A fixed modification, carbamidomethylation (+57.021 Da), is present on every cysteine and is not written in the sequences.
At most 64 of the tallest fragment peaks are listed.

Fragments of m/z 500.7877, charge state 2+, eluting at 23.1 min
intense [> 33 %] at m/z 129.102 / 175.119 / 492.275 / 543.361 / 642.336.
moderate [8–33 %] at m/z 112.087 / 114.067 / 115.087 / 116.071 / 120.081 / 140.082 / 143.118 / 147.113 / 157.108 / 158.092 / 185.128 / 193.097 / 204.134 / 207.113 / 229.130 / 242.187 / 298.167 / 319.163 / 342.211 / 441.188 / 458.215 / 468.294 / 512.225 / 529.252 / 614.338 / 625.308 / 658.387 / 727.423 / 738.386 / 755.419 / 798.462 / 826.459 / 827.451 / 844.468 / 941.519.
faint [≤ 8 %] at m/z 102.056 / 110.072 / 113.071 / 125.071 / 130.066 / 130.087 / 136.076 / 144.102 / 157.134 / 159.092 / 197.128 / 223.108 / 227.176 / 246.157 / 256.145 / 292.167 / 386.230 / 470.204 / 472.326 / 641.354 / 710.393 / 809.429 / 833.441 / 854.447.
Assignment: RWDAILAR (confidence 0.99)
Monoisotopic mass: 999.5614 Da | Mass error: -0.6 ppm | Measured neutral mass: 999.561 Da | Order not fixed by the main ion series: none
Fragment assignments: 175.119 [y1] | 246.157 [y2] | 472.326 [y4] | 543.361 [y5] | 658.387 [y6] | 844.468 [y7] | 458.215 [b3] | 529.252 [b4] | 642.336 [b5] | 755.419 [b6] | 826.459 [b7] | 157.108 [y1-H2O] | 158.092 [y1-NH3] | 229.130 [y2-NH3] | 342.211 [y3-NH3] | 441.188 [b3-NH3] | 512.225 [b4-NH3] | 625.308 [b5-NH3] | 738.386 [b6-NH3] | 809.429 [b7-NH3] | 614.338 [a5] | 727.423 [a6] | 798.462 [a7] | 492.275 [precursor-NH3++] | 157.134 [int(AI-CO)] | 185.128 [int(AI)] | 227.176 [int(IL)] | 112.087 [immonium R-NH3] | 159.092 [immonium W]

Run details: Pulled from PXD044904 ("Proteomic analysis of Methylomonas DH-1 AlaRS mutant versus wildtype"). The sample material stems from Methylomonas sp. Sample details: strain: DH-1; material: cells; medium: nitrate mineral salts medium with 20% methane. enzyme=trypsin. The measurements used Q Exactive Plus as the mass spectrometer and HCD for fragmentation.